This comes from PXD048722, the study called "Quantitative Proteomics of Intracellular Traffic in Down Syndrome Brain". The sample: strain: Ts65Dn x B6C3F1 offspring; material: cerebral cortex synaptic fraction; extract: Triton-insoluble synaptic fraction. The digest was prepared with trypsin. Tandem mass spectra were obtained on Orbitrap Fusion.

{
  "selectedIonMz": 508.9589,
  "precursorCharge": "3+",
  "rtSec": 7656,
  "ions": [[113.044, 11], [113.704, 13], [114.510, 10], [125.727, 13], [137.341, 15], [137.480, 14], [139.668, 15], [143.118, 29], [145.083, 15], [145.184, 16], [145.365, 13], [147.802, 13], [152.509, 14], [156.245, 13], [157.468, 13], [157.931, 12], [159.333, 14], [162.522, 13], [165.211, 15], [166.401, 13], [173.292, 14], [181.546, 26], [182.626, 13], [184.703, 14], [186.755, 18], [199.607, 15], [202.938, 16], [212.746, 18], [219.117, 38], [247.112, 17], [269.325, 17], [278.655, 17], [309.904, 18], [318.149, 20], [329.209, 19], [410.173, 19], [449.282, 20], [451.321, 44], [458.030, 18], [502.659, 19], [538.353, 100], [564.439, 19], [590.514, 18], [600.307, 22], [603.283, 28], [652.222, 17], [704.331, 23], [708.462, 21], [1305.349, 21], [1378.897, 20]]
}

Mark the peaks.
y1 +K[TMTpro] = 451.321, y2 +S = 538.353, y4 +GL = 708.462, b2 +M[Oxidation]V = 247.112, b3 +A = 318.149, b6 +GLD = 603.283, b7 +T = 704.331, a2 = 219.117

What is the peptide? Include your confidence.
1) M[Oxidation]VAGLDTIGLSK[TMTpro], 0.99

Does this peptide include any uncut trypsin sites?
The peptide contains none.

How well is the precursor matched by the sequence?
m/z calculated: 508.9591. Resulting error: -0.3 ppm.

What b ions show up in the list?
b2, b3, b6 and b7.